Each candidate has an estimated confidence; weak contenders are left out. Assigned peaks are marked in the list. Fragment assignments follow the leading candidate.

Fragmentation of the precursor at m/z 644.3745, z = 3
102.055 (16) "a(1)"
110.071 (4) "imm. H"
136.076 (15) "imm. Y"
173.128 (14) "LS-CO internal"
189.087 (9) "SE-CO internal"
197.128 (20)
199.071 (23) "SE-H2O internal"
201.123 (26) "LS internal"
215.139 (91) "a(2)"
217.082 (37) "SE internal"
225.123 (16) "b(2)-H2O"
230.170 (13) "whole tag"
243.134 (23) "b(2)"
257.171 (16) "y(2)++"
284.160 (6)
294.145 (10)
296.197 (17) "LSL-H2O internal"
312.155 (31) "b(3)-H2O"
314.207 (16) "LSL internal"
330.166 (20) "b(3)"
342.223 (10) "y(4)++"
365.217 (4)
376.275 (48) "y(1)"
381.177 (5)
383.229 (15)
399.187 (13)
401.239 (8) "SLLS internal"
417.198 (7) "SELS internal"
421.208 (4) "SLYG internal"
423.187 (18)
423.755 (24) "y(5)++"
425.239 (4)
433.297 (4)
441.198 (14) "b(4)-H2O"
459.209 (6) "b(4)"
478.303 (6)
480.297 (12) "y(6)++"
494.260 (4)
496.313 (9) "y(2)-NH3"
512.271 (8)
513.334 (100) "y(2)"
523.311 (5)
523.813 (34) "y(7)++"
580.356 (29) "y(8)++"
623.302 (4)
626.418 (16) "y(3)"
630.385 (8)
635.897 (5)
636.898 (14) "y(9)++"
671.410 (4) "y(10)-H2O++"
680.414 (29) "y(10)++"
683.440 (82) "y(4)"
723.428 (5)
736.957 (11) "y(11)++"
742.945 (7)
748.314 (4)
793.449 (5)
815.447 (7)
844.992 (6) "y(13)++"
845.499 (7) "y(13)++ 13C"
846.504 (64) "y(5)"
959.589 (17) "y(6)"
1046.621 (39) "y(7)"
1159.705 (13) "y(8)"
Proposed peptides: {"ELSELSLLSLYGIHK(tmt)": "99%"}
PTMs: a TMT 6/10/11-plex tag on K15 | Chemical formula: C86[13C]4H148N19[15N]O26 | Matched intensity: 86% | Precursor neutral mass: 1930.102 Da

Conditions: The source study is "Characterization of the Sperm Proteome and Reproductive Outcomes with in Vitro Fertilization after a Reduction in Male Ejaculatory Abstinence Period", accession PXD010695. Sample source (organism): Homo sapiens. Sample conditions: material: sperm from semen; clinical group: normal. Proteins were proteolysed with trypsin. Peptides were fragmented with HCD and the spectra were recorded on Orbitrap Fusion.